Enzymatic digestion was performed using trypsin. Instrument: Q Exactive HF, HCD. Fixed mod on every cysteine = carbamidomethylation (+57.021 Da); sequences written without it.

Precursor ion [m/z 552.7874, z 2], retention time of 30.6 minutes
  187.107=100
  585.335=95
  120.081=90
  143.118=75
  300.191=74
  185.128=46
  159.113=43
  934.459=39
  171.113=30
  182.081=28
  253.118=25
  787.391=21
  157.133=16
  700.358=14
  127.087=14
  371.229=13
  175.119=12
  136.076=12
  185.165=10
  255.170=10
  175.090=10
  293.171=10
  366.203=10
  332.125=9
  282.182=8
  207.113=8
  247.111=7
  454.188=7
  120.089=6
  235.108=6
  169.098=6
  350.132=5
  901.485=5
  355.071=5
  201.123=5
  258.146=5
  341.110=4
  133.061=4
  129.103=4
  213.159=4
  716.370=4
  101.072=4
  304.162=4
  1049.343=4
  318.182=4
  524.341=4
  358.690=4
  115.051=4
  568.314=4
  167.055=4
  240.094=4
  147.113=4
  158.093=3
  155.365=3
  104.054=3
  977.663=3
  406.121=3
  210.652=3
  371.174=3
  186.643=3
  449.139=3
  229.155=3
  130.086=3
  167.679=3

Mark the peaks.
175.119	y1 +R
304.162	y2 +E
585.335	y5 +PAI
293.171	y5(2+)
700.358	y6 +D
787.391	y7 +S
934.459	y8 +F
171.113	b2 +AV
318.182	b3 +F
158.093	y1-NH3
568.314	y5-NH3
143.118	a2
157.133	int AI-CO
169.098	int PA
185.128	int AI
207.113	int FS-CO
235.108	int FS
282.182	int PAI
332.125	int FSD-H2O
350.132	int FSD
120.081	immonium F

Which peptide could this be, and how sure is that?
AVFSDPAIER, 0.99